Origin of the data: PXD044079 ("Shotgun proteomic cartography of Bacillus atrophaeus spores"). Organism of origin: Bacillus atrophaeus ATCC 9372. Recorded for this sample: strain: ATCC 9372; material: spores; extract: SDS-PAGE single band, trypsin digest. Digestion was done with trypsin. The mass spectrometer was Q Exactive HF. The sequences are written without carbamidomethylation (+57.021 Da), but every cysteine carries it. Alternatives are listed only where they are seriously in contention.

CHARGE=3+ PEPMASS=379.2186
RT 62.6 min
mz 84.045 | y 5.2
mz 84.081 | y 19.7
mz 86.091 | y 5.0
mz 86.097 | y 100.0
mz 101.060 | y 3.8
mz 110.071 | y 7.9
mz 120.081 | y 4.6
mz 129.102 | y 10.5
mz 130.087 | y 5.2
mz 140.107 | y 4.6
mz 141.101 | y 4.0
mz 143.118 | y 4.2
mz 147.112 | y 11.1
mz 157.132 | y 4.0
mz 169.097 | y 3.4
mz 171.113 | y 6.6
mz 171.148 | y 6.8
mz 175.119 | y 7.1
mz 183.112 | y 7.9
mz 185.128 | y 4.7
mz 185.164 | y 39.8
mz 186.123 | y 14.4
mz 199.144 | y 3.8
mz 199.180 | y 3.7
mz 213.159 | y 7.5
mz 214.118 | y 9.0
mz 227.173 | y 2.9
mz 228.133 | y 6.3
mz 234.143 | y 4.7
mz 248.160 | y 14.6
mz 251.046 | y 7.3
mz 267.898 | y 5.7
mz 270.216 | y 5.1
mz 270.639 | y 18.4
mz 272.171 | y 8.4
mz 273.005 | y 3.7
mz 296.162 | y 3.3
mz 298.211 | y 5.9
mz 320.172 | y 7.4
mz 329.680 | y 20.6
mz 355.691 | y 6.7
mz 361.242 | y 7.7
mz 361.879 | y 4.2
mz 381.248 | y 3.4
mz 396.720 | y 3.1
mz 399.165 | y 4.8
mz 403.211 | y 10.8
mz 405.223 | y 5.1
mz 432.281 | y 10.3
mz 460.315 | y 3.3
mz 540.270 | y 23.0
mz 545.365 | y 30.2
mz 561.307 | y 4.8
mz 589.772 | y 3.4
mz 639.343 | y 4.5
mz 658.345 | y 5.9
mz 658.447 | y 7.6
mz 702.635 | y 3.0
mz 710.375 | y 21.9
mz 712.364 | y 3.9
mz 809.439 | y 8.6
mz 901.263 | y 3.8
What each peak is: 86.10 imm(L/I) | 110.07 imm(H) | 175.12 y1 | 228.13 b2 | 270.64 y4++ | 272.17 y2 | 320.17 y5++ | 355.69 y6++ | 403.21 y3 | 405.22 y7++ | 540.27 y4 | 639.34 y5 | 710.38 y6 | 809.44 y7
Assignment: LNVVAVHMPR (prob. 99%)
Modified residues: none
Calculated monoisotopic mass: 1134.6332 Da
Precursor error: +0.7 ppm
Intensity explained: 39%
Bond coverage: 8 of 9
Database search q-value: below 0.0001
Protein's organism: Bacillus atrophaeus
Order not fixed by the main ion series: L1-N2